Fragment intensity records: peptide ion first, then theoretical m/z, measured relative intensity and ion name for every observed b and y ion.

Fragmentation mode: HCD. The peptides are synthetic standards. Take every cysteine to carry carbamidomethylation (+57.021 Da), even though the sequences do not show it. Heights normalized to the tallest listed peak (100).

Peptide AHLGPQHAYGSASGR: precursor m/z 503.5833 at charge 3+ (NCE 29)
1187.555 / 0.5 y12
1033.481 / 3.7 y10
905.422 / 20.6 y9
812.416 / 1.6 b8
768.363 / 55.5 y8
741.379 / 3.7 b7
719.353 / 2.2 y14++
697.326 / 83.5 y7
650.823 / 90.7 y13++
604.320 / 38.0 b6
594.281 / 75.3 y12++
565.771 / 23.9 y11++
560.270 / 0.7 b11++
534.263 / 52.2 y6
517.244 / 3.6 y10++
516.754 / 1.9 b10++
488.243 / 4.6 b9++
477.242 / 8.5 y5
453.215 / 21.6 y9++
406.712 / 24.5 b8++
390.210 / 4.1 y4
379.209 / 5.5 b4
371.193 / 40.7 b7++
349.167 / 0.4 y7++
322.187 / 27.3 b3
319.172 / 3.1 y3
302.664 / 1.3 b6++
232.140 / 0.9 y2
209.103 / 100.0 b2
175.119 / 3.2 y1

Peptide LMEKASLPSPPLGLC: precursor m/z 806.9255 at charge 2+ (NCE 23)
1434.802 / 7.7 b14
1368.719 / 3.2 y13
1321.718 / 5.8 b13
1264.697 / 12.0 b12
1239.677 / 1.4 y12
1151.613 / 1.6 b11
1111.582 / 1.2 y11
1054.560 / 2.2 b10
1040.544 / 2.1 y10
957.507 / 30.4 b9
953.512 / 9.7 y9
870.475 / 5.2 b8
840.428 / 81.1 y8
773.423 / 74.2 b7
750.383 / 1.8 y14++
743.376 / 4.9 y7
717.905 / 7.5 b14++
684.863 / 1.8 y13++
661.363 / 8.2 b13++
660.339 / 14.1 b6
656.344 / 100.0 y6
632.852 / 1.2 b12++
576.310 / 2.4 b11++
573.307 / 8.2 b5
559.291 / 8.9 y5
527.784 / 1.0 b10++
502.269 / 2.8 b4
462.238 / 1.3 y4
374.174 / 4.1 b3
349.154 / 7.2 y3
292.133 / 11.5 y2
245.132 / 4.3 b2
179.048 / 38.0 y1

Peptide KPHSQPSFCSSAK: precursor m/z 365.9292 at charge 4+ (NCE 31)
762.389 / 23.8 b7
578.305 / 36.7 b5
552.245 / 35.0 y5
392.214 / 100.0 y4
381.698 / 37.8 b7++
363.214 / 14.2 b3
338.182 / 8.5 b6++
305.182 / 49.8 y3
289.656 / 21.1 b5++
276.626 / 5.2 y5++
226.155 / 26.4 b2
218.150 / 43.3 y2
196.611 / 3.7 y4++
147.113 / 58.0 y1

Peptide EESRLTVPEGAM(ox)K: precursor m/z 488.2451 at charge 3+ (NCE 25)
848.418 / 0.4 y8
815.426 / 25.8 b7
747.371 / 3.3 y7
716.357 / 13.6 b6
667.343 / 1.5 y12++
648.302 / 84.6 y6
615.310 / 1.4 b5
602.821 / 8.2 y11++
585.293 / 3.6 b11++
551.249 / 8.4 y5
502.226 / 0.7 b4
456.743 / 1.3 b8++
422.207 / 10.9 y4
408.217 / 1.4 b7++
374.189 / 2.2 y7++
365.185 / 0.9 y3
358.682 / 3.8 b6++
324.655 / 100.0 y6++
294.148 / 2.0 y2
259.092 / 1.0 b2
147.113 / 3.2 y1

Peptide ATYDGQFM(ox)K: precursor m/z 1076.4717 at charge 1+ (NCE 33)
904.387 / 16.6 y7
783.331 / 49.0 b7
741.324 / 21.9 y6
636.262 / 63.3 b6
626.297 / 77.0 y5
569.275 / 10.9 y4
508.204 / 16.7 b5
451.182 / 51.0 b4
441.217 / 100.0 y3
294.148 / 68.2 y2
173.092 / 16.9 b2
147.113 / 20.6 y1

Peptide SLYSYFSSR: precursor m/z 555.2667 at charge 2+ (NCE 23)
909.410 / 100.0 y7
761.350 / 1.6 b6
746.347 / 67.5 y6
659.315 / 58.9 y5
614.282 / 4.5 b5
511.751 / 1.9 y8++
496.251 / 47.9 y4
455.209 / 51.3 y7++
451.219 / 14.4 b4
364.187 / 18.9 b3
349.183 / 8.3 y3
330.161 / 1.7 y5++
262.151 / 2.4 y2
201.123 / 44.8 b2
175.119 / 5.4 y1

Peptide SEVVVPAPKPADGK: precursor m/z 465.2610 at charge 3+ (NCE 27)
979.557 / 4.0 y10
880.489 / 53.5 y9
783.436 / 5.9 y8
712.399 / 20.3 y7
589.351 / 23.3 y12++
539.816 / 13.2 y11++
490.282 / 39.7 y10++
487.251 / 7.6 y5
440.748 / 100.0 y9++
415.219 / 3.0 b4
356.703 / 8.4 y7++
316.150 / 9.6 b3
217.082 / 66.1 b2
204.134 / 19.9 y2
147.113 / 4.9 y1

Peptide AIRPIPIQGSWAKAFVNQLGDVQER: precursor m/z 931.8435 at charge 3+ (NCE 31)
1574.828 / 9.0 y14
1503.791 / 16.9 y13
1418.827 / 11.1 b13
1375.696 / 69.7 y12
1304.659 / 66.1 y11
1290.732 / 61.6 b12
1227.150 / 7.8 y22++
1219.695 / 29.2 b11
1157.591 / 63.6 y10
1132.121 / 10.5 b21++
1122.082 / 11.2 y20++
1058.522 / 100.0 y9
1033.615 / 44.2 b10
989.555 / 8.9 b18++
946.583 / 13.5 b9
944.480 / 37.0 y8
925.525 / 7.0 b17++
889.562 / 29.7 b8
868.504 / 19.4 b16++
818.970 / 29.4 b15++
816.421 / 56.7 y7
787.918 / 7.4 y14++
761.503 / 26.4 b7
752.399 / 16.9 y13++
745.436 / 77.8 b14++
709.917 / 8.6 b13++
703.337 / 74.6 y6
646.315 / 8.5 y5
645.870 / 8.0 b12++
610.351 / 3.6 b11++
551.366 / 59.0 b5
531.289 / 63.5 y4
517.311 / 16.7 b10++
473.795 / 12.3 b9++
445.285 / 5.6 b8++
432.220 / 8.9 y3
341.230 / 37.4 b3
324.713 / 6.0 b6++
304.162 / 5.7 y2
185.128 / 5.5 b2
175.119 / 32.0 y1

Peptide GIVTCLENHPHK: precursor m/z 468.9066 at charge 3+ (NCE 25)
1034.484 / 2.8 y8
874.453 / 3.8 y7
761.369 / 3.1 y6
632.326 / 2.8 y5
629.803 / 1.1 b11++
617.803 / 100.0 y10++
568.269 / 65.0 y9++
517.745 / 22.8 y8++
437.730 / 2.1 y7++
381.224 / 7.1 y3
371.229 / 1.4 b4
284.172 / 1.5 y2
270.181 / 3.8 b3
171.113 / 20.2 b2
147.113 / 5.2 y1

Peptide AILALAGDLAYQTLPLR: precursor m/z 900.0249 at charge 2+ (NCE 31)
1501.837 / 14.1 y14
1430.800 / 30.3 y13
1317.716 / 65.5 y12
1246.679 / 100.0 y11
1189.658 / 17.7 y10
1074.631 / 24.2 y9
961.547 / 41.1 y8
909.540 / 8.7 b10
890.509 / 43.8 y7
727.446 / 19.5 y6
725.419 / 11.5 b8
599.388 / 18.7 y5
553.371 / 17.3 b6
498.340 / 16.1 y4
482.334 / 17.7 b5
385.256 / 72.4 y3
369.250 / 89.8 b4
298.213 / 82.5 b3
185.128 / 46.3 b2
175.119 / 17.4 y1

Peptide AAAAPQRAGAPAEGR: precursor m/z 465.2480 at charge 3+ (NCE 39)
728.369 / 13.3 y8
661.850 / 10.3 y14++
657.331 / 11.0 y7
626.331 / 66.7 y13++
590.813 / 28.7 y12++
555.294 / 100.0 y11++
529.273 / 19.8 y5
506.768 / 8.8 y10++
432.220 / 10.0 y4
361.183 / 4.3 y3
285.156 / 4.2 b4
265.140 / 10.1 y5++
232.140 / 33.2 y2
214.119 / 38.9 b3
181.095 / 3.8 y3++
175.119 / 19.8 y1
143.081 / 58.4 b2